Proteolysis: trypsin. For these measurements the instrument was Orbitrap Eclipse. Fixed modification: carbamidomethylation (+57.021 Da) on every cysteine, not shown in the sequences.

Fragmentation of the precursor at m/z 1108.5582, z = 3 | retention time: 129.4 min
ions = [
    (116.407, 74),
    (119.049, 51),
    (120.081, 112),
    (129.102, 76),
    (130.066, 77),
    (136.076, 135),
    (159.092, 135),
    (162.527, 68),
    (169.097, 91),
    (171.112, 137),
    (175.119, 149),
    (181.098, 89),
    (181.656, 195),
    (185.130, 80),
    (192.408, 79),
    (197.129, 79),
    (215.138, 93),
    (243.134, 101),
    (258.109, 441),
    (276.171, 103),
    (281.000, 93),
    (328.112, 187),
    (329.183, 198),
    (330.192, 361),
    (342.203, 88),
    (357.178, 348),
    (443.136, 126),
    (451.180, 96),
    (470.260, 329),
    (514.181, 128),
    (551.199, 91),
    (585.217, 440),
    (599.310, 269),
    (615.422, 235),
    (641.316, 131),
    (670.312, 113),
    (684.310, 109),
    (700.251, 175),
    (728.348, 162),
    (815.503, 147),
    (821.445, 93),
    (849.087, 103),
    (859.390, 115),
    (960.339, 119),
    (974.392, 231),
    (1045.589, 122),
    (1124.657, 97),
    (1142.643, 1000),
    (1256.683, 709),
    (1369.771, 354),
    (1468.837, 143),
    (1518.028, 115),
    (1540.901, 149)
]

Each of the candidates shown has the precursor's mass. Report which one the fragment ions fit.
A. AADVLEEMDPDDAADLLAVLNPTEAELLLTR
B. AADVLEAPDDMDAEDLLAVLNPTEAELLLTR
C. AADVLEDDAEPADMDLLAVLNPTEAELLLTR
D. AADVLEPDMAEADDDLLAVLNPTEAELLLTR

(A)
Matched b and y fragment ions: 15 for A, 13 for B, 13 for C and 13 for D.

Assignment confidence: 0.99
Matched peaks:
171.112: AV internal
175.119: y1
185.130: LA internal
197.129: LT-H2O internal
215.138: LT internal
243.134: LE internal
258.109: b3
276.171: y2
328.112: DPD internal
329.183: a4
342.203: VLE internal
357.178: b4
470.260: b5
585.217: PDDAAD internal
599.310: b6
615.422: y5
641.316: PTEAEL internal
728.348: b7
815.503: y7
859.390: b8
1045.589: y9
1142.643: y10
1256.683: y11
1369.771: y12
1468.837: y13